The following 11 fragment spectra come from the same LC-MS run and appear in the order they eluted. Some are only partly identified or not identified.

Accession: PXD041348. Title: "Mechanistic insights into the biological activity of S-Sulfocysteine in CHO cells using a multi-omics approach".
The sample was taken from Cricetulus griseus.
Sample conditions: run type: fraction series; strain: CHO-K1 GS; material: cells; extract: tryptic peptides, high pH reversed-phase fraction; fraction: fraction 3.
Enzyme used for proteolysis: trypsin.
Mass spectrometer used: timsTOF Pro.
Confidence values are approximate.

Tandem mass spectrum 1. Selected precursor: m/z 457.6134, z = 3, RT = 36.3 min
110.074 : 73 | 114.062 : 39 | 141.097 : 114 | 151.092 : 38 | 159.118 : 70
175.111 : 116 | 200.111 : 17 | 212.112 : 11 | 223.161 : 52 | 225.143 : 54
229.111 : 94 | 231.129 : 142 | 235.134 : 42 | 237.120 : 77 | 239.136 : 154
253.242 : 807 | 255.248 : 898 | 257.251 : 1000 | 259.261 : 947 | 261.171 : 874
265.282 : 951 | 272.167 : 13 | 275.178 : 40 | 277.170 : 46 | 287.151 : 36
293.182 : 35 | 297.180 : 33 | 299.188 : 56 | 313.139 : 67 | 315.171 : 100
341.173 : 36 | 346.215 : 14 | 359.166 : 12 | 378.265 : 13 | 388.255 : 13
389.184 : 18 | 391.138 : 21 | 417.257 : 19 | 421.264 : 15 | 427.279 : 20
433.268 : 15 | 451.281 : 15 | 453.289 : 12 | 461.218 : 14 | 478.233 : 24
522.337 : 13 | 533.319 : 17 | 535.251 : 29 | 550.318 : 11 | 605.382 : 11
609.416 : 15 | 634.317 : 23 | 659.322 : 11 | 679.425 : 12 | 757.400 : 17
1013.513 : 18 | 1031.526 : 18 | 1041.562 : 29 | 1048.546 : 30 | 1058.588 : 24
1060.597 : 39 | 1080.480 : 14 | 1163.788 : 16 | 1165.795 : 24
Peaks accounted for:
- y4, 478.23
- y5, 535.25
- y6, 634.32
- y6+++, 212.11
- y3-H2O, 359.17
Top candidate: (tmtpro)-K(tmtpro)VGTSDR
P(correct): 0.65

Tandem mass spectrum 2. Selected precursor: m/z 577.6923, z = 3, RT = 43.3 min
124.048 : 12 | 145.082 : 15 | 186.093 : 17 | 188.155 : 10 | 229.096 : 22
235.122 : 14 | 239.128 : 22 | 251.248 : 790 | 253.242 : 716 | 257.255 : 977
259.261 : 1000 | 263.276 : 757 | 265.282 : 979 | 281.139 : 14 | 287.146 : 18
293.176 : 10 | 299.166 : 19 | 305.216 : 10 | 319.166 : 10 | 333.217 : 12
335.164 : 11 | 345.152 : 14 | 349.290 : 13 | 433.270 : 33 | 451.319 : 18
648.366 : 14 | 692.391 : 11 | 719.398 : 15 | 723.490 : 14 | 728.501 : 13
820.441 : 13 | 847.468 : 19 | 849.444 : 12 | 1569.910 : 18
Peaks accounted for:
- y1, 451.32
- b1, 433.27
- b3, 648.37
- b4, 719.40
- tag ion, 305.22
Top candidate: (tmtpro)-QTNAEK(tmtpro)K(tmtpro)
P(correct): 0.70

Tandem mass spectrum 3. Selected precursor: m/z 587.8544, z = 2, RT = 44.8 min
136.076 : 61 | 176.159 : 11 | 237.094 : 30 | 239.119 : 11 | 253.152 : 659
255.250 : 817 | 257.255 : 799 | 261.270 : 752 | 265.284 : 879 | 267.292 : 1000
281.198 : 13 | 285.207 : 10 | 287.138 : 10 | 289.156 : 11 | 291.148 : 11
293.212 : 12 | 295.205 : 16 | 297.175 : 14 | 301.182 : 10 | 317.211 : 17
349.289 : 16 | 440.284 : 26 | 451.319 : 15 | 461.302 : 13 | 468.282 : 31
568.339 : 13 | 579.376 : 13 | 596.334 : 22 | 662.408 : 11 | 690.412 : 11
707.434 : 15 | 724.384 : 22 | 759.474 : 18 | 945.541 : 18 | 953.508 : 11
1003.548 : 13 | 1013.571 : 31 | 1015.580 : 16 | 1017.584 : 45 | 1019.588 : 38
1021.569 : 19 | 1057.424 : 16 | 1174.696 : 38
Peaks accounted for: no assignments
Top candidate: no reliable match

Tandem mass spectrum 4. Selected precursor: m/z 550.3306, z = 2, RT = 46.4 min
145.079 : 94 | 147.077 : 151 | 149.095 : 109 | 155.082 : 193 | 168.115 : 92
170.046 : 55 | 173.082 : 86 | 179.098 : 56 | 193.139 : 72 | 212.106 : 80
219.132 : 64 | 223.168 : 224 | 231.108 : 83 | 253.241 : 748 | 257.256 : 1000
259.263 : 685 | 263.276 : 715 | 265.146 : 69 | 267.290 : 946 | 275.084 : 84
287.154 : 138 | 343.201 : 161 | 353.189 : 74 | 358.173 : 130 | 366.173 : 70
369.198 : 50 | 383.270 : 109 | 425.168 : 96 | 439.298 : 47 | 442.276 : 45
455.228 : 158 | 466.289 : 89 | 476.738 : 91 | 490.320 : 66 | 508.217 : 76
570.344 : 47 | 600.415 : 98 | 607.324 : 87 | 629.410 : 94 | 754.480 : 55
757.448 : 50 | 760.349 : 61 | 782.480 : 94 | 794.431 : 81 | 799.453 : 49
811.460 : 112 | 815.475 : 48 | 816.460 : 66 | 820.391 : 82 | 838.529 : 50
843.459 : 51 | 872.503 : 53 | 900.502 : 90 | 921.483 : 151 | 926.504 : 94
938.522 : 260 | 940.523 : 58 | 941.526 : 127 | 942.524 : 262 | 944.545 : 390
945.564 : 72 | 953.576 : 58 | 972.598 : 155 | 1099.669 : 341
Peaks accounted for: no assignments
Top candidate: no confident match

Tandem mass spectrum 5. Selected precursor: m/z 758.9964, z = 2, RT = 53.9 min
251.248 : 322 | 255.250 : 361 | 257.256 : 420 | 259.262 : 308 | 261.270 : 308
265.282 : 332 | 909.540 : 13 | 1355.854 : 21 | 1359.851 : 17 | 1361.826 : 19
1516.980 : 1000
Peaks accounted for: no assignments
Top candidate: unassigned

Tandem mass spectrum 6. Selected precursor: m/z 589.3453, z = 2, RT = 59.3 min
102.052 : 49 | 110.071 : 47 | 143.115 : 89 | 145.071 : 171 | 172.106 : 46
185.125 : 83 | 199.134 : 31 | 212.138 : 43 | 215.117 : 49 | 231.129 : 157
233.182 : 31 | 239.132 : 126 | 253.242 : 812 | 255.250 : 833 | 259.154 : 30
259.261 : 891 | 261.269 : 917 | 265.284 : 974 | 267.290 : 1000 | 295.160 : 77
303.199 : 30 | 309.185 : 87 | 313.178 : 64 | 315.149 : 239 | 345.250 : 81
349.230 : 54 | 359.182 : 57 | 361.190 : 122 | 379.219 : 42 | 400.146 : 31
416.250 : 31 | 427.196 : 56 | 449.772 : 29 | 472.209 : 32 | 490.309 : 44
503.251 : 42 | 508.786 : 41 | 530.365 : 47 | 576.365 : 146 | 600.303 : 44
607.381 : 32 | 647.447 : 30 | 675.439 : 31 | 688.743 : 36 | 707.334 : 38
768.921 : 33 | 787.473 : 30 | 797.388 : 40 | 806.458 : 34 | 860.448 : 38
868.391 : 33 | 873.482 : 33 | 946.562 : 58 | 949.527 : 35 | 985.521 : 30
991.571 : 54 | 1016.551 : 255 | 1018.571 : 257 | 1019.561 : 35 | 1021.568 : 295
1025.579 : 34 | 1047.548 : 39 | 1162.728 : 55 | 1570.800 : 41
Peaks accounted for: no assignments
Top candidate: unidentified

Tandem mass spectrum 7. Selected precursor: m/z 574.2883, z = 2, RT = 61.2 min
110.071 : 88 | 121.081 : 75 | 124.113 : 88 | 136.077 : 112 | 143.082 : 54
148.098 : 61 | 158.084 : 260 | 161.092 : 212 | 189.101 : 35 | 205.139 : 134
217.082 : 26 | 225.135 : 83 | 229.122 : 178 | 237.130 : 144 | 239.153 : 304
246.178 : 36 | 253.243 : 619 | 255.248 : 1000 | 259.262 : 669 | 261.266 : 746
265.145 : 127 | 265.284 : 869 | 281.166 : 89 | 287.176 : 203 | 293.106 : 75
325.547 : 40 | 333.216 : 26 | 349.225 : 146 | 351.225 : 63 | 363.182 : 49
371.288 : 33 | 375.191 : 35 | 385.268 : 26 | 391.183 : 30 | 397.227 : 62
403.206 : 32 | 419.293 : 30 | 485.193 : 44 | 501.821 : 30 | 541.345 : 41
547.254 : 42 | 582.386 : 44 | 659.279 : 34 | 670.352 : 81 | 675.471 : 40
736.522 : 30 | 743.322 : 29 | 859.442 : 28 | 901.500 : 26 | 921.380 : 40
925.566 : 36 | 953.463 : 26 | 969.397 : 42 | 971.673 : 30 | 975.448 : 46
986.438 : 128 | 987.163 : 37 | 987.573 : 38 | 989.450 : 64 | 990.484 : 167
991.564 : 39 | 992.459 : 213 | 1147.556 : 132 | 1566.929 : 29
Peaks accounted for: no assignments
Top candidate: no reliable match

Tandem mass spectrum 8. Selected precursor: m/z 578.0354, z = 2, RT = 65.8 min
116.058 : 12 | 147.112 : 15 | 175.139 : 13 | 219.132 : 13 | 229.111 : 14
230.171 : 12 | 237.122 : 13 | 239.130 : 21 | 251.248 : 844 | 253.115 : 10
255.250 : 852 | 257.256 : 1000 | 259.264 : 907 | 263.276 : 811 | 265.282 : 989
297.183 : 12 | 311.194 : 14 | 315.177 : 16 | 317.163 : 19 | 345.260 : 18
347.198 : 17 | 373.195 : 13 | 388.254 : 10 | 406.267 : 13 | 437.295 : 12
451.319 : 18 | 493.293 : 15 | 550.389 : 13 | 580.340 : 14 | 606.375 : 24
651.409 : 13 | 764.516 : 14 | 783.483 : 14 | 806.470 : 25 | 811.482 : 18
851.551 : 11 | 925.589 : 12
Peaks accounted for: no assignments
Top candidate: no confident match

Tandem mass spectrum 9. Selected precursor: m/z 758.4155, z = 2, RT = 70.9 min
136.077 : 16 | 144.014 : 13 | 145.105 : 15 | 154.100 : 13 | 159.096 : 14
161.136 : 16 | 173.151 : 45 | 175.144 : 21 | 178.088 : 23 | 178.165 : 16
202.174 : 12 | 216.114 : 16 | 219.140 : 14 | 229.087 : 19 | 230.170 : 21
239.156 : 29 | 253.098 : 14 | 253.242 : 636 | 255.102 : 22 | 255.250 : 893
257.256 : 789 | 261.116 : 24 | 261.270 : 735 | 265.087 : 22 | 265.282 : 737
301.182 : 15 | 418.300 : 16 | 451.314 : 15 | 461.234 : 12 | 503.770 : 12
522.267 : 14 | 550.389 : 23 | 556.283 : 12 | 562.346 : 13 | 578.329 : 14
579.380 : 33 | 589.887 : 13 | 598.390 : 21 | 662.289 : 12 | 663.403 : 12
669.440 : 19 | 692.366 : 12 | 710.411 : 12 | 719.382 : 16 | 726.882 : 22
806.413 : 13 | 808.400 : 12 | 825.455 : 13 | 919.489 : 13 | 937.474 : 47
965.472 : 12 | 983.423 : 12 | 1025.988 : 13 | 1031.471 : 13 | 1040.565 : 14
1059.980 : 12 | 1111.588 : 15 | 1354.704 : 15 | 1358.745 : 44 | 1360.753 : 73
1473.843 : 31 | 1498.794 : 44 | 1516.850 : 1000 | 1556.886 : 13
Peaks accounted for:
- y1, 451.31
- y2, 579.38
- y3, 710.41
- b1, 418.30
- b2, 578.33
- b3, 692.37
- b4, 806.41
- b5, 937.47
- y2-NH3, 562.35
- y5-NH3++, 461.23
Top candidate: (tmtpro)-LC(cam)NNMQK(tmtpro)
P(correct): 0.65

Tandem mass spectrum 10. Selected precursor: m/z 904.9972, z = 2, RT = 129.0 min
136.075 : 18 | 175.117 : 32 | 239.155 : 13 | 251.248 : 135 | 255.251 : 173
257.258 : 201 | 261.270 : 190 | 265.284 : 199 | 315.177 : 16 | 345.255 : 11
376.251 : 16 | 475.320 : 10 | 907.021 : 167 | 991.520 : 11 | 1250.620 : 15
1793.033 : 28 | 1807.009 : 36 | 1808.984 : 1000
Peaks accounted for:
- y1, 175.12
- b1, 376.25
- b2, 475.32
- p, 1808.98
Top candidate: (tmtpro)-AVGVQNFLEEAATR
P(correct): 0.60

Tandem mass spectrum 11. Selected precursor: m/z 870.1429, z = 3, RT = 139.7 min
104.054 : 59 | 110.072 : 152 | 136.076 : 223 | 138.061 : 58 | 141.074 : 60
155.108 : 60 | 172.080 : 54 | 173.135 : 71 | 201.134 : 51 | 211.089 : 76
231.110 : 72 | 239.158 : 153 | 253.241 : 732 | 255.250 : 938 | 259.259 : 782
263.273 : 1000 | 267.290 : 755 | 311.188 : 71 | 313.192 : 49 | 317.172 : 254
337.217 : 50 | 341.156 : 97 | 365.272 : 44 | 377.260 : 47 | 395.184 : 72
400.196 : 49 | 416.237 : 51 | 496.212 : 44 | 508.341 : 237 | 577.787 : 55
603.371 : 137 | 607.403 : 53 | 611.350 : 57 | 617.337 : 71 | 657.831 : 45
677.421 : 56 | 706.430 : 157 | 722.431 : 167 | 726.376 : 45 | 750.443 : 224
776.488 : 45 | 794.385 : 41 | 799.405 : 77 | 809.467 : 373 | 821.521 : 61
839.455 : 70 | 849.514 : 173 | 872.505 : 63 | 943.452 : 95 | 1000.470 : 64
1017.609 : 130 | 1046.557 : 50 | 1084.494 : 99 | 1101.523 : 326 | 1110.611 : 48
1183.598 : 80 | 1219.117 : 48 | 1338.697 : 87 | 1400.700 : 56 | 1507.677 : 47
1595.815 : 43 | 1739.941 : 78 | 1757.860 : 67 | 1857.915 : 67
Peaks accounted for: no assignments
Top candidate: unassigned
A peptide near this m/z would explain some peaks: (tmtpro)-SFMESGGTVLSTNWSDVGK(tmtpro), 3+, precursor 870.78. Ions: y2 508.34, y5 809.47, b6 943.45, b7 1000.47, b8 1101.52, b11 1400.70